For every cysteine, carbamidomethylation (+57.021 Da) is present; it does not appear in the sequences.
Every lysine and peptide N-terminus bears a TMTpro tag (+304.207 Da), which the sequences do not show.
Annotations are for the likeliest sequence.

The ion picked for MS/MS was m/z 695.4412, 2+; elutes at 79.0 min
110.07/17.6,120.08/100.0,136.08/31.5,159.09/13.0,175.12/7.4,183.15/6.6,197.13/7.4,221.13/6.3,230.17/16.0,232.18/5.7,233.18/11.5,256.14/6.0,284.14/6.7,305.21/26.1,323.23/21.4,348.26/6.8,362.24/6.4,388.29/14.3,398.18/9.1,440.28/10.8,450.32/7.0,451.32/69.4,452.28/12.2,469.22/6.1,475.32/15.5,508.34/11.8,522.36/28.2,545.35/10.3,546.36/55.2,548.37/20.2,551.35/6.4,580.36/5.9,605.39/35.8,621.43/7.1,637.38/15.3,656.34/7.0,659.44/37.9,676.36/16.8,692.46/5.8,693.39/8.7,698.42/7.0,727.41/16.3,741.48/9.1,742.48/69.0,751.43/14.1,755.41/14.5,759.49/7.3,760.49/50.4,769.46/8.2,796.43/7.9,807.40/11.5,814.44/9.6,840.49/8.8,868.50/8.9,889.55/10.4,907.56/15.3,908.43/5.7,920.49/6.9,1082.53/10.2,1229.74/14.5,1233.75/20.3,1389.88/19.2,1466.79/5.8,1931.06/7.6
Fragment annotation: [(451.32, "y1"), (621.43, "y3"), (692.46, "y4"), (452.28, "b1"), (551.35, "b2"), (698.42, "b3"), (769.46, "b4"), (840.49, "b5"), (1389.88, "parent"), (120.08, "F immonium"), (305.21, "tag ion")]
Call: FVFAAVK - almost certain
Mods: only the fixed ones | Elemental formula: C56[13C]14H110N10[15N]4O14 | Calculated mass: 1388.8677 Da | Precursor mass error: +0.1 ppm | Share of listed intensity explained: 25% | Residues the ladder does not order: none

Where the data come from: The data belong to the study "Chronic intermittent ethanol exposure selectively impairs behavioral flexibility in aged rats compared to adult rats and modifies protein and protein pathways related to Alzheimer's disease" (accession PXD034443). Source organism: Rattus norvegicus. Conditions of this sample: material: hippocampus; time: aged (70 weeks old at start); tmt mix: ethanol gavage and water gavage rats; fraction: 4. Proteolytic enzyme: trypsin. The instrument was Q Exactive HF.